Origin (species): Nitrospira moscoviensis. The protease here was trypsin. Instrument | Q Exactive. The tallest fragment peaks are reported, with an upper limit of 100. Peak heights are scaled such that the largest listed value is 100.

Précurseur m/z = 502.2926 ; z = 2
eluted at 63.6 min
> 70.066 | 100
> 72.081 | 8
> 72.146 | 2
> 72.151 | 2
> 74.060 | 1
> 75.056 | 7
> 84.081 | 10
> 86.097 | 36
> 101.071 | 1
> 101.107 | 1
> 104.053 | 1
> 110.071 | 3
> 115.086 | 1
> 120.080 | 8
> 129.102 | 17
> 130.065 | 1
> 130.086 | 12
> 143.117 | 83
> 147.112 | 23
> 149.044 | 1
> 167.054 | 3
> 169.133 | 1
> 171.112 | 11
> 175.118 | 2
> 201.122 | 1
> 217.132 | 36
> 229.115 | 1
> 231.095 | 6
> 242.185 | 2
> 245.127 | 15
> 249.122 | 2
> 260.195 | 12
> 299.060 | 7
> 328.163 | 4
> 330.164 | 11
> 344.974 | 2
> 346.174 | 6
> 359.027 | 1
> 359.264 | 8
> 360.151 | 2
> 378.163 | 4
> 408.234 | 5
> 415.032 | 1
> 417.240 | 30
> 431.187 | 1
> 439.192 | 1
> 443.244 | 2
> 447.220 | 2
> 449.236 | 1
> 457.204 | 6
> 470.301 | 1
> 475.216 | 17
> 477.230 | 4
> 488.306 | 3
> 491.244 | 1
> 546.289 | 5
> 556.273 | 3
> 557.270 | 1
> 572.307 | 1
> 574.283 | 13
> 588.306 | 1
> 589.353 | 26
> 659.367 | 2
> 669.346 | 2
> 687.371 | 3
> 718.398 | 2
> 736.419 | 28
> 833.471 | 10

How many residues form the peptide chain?
9 residues.

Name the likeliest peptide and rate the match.
1. GIPFTEVLK, probability 0.99

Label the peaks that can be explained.
147.11 is y1; 260.20 is y2; 359.26 is y3; 488.31 is y4; 589.35 is y5; 736.42 is y6; 833.47 is y7; 417.24 is y7(2+); 171.11 is b2; 129.10 is y1-18; 130.09 is y1-17; 242.19 is y2-18; 408.23 is y7-18(2+); 143.12 is a2; 201.12 is int(EV-28); 217.13 is int(PF-28); 229.12 is int(EV); 231.10 is int(TE); 245.13 is int(PF); 249.12 is int(FT); 328.16 is int(PFT-18); 330.16 is int(TEV); 346.17 is int(PFT); 360.15 is int(FTE-18); 378.16 is int(FTE); 475.22 is int(PFTE); 477.23 is int(FTEV); 574.28 is int(PFTEV); 687.37 is int(PFTEVL); 70.07 is P immonium; 72.08 is V immonium; 74.06 is T immonium; 84.08 is K-17 immonium; 86.10 is L/I immonium; 101.11 is K immonium; 120.08 is F immonium

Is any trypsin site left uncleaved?
There are none.

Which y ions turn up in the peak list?
y1, y2, y3, y4, y5, y6 and y7.

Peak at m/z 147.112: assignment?
m/z 147.112 represents y1, namely the last residue (K), charge 1+.

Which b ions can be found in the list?
b2.